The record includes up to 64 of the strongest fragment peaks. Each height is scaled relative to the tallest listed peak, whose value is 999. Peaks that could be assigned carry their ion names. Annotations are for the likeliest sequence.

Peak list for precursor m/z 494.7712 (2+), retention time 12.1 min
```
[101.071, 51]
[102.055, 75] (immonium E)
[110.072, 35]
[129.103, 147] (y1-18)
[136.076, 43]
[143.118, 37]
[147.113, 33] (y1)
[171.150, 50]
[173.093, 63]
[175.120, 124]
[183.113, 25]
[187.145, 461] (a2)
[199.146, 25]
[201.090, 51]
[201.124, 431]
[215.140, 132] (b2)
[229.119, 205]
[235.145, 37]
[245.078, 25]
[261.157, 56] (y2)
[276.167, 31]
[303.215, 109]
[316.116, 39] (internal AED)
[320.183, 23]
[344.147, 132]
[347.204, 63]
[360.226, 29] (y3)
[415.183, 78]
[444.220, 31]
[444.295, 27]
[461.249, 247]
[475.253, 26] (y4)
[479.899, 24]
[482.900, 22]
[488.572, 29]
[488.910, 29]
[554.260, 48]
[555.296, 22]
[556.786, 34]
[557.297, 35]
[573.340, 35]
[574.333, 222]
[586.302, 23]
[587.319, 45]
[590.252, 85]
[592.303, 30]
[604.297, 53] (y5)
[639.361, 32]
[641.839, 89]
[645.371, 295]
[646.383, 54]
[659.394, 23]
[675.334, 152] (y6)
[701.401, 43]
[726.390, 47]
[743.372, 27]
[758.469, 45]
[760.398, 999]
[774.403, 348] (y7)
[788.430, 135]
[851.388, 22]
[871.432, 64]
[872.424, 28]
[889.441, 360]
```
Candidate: TIVAEDVNK (high, 99%)
Error: +4.2 ppm | Intensity explained: 24% | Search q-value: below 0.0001 | Species: Methanococcus maripaludis | Stretches of unproven order: T1-I2
Probable co-eluting peptide: VEDALNATR/2 at m/z 494.76, with 175.12 y1, 229.12 b2, 276.17 y2, 344.15 b3, 347.20 y3, 415.18 b4, 461.25 y4, 574.33 y5, 645.37 y6, 760.40 y7, 889.44 y8

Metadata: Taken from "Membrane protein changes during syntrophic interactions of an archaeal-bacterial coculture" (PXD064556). Organisms in this study: Nitratidesulfovibrio vulgaris str. Hildenborough and Methanococcus maripaludis S2. Conditions of this sample: material: whole cells; medium: CCMA medium, anaerobic, 37 °C; time: stationary phase. Enzyme used for proteolysis: trypsin. Instrument: Orbitrap Exploris 480 (fragmentation by HCD).